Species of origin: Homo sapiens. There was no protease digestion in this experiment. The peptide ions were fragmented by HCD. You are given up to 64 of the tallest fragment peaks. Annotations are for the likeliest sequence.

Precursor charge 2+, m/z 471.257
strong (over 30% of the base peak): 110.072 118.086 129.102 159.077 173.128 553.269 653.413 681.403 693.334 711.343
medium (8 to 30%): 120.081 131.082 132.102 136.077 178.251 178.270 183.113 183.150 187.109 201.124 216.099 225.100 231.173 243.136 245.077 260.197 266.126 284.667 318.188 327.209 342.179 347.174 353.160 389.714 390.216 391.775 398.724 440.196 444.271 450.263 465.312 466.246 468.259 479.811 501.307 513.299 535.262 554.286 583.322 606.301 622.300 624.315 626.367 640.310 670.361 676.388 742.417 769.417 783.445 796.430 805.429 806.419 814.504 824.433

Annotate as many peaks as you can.
  118.086 y1
  231.173 y2
  583.322 y5
  670.361 y6
  783.445 y7
  159.077 b2
  624.315 b6
  711.343 b7
  824.433 b8
  606.301 b6-H2O
  693.334 b7-H2O
  347.174 b7-H2O++
  806.419 b8-H2O
  131.082 a2
  353.160 SHQ internal
  466.246 LSHQ internal
  110.072 imm. H

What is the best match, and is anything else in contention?
ASLSHQSLV
Confidence: very strong, 99%

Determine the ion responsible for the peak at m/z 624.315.
m/z 624.315 is b6: the first 6 residues (ASLSHQ), charge 1+.

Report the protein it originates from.
HAUS augmin-like complex subunit 1 (HAUS1, Q96CS2), residues 210 to 218.